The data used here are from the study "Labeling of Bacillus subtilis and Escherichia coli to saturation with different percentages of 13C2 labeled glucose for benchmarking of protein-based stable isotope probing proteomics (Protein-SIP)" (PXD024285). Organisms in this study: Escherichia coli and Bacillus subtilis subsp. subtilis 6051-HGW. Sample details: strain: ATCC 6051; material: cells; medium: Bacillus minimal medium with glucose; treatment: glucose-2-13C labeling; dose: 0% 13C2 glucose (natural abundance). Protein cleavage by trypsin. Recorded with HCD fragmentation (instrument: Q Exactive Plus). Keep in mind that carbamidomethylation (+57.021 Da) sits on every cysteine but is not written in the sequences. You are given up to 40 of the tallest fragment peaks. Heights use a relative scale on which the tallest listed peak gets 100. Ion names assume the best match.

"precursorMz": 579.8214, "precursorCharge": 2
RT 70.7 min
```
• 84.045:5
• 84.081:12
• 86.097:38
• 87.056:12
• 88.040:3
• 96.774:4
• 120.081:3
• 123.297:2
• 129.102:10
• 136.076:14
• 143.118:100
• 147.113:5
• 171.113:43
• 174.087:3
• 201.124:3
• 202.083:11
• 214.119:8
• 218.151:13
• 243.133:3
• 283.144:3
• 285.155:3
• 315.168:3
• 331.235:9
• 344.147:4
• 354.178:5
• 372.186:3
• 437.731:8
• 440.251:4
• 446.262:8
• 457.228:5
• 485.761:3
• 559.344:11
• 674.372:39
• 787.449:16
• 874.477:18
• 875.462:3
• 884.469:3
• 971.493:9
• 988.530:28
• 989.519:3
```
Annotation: 84.081 K-17 immonium; 86.097 L/I immonium; 87.056 N immonium; 88.040 D immonium; 129.102 y1-18; 143.118 a2; 147.113 y1; 171.113 b2; 174.087 internal NS-28; 201.124 y2-17; 202.083 internal NS; 214.119 internal VN; 218.151 y2; 285.155 b3; 315.168 internal NSI; 331.235 y3; 344.147 internal DLD; 354.178 b4-18; 372.186 b4; 446.262 y4; 457.228 internal IDLD; 485.761 y9-18^2+; 559.344 y5; 674.372 y6; 787.449 y7; 874.477 y8; 971.493 y9-17; 988.530 y9
Putative IDs:
1. AVNSIDLDIAK, 0.99
Elemental formula: C50H87N13O18
Bond coverage: 9 of 10
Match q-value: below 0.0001
Taxon: Bacillus subtilis
Residues whose order the peaks leave open: A1-V2